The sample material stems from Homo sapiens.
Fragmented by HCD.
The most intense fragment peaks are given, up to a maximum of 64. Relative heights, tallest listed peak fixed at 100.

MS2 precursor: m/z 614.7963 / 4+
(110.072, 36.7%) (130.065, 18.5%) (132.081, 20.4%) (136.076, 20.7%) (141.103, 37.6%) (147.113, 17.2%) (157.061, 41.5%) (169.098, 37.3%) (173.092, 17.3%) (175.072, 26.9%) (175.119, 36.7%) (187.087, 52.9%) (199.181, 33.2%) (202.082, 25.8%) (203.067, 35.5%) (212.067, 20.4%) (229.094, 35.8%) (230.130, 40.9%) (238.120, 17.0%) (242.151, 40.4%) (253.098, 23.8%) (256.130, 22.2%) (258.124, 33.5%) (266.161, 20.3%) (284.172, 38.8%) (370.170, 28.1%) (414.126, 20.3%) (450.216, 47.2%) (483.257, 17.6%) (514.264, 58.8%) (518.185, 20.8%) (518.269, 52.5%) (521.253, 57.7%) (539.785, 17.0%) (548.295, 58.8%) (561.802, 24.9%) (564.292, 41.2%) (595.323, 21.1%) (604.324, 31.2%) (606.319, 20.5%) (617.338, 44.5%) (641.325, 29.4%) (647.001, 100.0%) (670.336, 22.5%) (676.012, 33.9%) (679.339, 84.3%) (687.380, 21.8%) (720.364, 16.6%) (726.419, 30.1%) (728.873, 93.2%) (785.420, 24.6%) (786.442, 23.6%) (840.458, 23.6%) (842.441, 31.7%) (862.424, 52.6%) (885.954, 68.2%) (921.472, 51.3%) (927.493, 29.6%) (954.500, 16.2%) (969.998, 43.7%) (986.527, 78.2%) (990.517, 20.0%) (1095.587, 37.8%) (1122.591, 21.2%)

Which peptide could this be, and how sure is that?
SDNNSPASNIVTEHKNNLASGMR
ID confidence: 0.99

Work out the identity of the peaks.
647.001 y18^3; 728.873 y13^2; 679.339 y12^2; 885.954 y16^2; 521.253 y5; 862.424 y8; 921.472 y17^2; 450.216 y4; 969.998 y18^2; 564.292 y10^2; 141.103 PA-CO internal; 169.098 PA internal; 110.072 imm. H; 175.119 y1; 229.094 NN internal; 203.067 b2; 676.012 y19^3; 842.441 y15^2; 175.072 a2; 202.082 NS internal; 785.420 y14^2; 670.336 y12-H2O^2; 256.130 SPA internal; 518.185 b5; 266.161 HK internal; 414.126 b4-NH3; 990.517 y9; 483.257 PASNI internal; 238.120 SPA-H2O internal; 720.364 y13-NH3^2

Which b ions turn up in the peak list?
b2 and b5.

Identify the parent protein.
Gametocyte-specific factor 1 (GTSF1, Q8WW33), residues 127 to 149.

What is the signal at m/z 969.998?
The signal at m/z 969.998 is annotated y18^2: the last 18 residues (PASNIVTEHKNNLASGMR), charge 2+.